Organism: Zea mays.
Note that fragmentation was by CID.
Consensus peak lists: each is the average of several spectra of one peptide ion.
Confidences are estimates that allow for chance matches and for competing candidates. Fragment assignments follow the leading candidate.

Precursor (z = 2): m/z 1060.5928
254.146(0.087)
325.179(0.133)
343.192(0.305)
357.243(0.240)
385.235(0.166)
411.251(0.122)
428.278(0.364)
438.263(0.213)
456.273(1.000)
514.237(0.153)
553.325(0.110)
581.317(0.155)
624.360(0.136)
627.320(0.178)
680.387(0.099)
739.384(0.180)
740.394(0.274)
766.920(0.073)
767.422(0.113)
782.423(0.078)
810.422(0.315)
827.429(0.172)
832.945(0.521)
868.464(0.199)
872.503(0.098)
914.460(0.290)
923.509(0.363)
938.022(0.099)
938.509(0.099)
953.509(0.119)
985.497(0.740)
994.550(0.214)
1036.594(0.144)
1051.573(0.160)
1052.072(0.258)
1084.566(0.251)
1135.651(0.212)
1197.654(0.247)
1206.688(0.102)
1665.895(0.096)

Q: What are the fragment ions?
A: {"b3-H2O": 254.146, "internal TGLA": 343.192, "a4": 357.243, "b4": 385.235, "a5": 428.278, "b5-H2O": 438.263, "b5": 456.273, "y4": 514.237, "b6": 553.325, "internal PADAIL": 581.317, "b7": 624.360, "y5": 627.320, "b8": 739.384, "y6": 740.394, "a9": 782.423, "b9": 810.422, "y7": 827.429, "y16++": 832.945, "y17++": 868.464, "b18++": 872.503, "y8": 914.460, "b10": 923.509, "b19++": 938.022, "b19++ iso1": 938.509, "y19++": 953.509, "y9": 985.497, "b20++": 994.550, "b11": 1036.594, "prec-H2O++": 1051.573, "prec-NH3++": 1052.072, "y10": 1084.566, "b12": 1135.651, "y11": 1197.654, "b13": 1206.688}

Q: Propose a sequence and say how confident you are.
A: LTGLAPADAILVASSILHMLN
Match probability: 99%

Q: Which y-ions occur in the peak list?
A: y4, y5, y6, y7, y8, y9, y10, y11, y16, y17 and y19.

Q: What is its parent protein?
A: Phosphoenolpyruvate carboxylase 1 (PEP1, P04711), residues 87 to 107.

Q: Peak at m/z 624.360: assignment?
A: The signal at m/z 624.360 corresponds to b7, namely the first 7 residues (LTGLAPA), charge 1+.